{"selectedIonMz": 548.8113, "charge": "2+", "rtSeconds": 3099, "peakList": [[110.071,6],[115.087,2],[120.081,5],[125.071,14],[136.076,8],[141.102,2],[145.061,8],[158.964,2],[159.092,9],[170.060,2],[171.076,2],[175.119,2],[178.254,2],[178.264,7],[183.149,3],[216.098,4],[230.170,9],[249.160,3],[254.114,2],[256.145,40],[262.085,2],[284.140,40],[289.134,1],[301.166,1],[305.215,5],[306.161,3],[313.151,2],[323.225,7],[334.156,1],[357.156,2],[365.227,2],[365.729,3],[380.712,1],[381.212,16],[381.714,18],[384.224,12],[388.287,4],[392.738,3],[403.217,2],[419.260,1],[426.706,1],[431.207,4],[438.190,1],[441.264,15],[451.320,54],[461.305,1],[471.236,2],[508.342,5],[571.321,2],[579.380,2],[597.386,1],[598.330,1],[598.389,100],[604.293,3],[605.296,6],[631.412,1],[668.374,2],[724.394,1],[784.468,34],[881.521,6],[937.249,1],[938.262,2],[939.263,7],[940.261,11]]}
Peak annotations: y1 = 451.320, y2 = 598.389, y3 = 784.468, y4 = 881.521, y4(2+) = 441.264, b2 = 145.061, b3 = 216.098, b4 = 313.151, PW-CO internal = 256.145, PW internal = 284.140, WF-CO internal = 306.161, WF internal = 334.156, PWF internal = 431.207, imm. F = 120.081, imm. W = 159.092, intact tag = 305.215
Candidates, best first: {"SGAPWFK(tmtpro)": 0.95}
Mods: a TMTpro tag on K7
Elemental formula: C47[13C]7H78N10[15N]2O12
Mass error: +3.9 ppm
Explained intensity: 63%
Bond coverage: 5 of 6
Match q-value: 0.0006
Taxon: Mus musculus

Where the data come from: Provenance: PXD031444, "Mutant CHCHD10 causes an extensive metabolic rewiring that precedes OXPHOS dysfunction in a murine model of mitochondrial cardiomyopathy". Sample source (organism): Mus musculus. Recorded for this sample: material: heart. The proteins underwent trypsin digestion. The peptide ions were fragmented by HCD; the mass spectrometer was Orbitrap Fusion Lumos.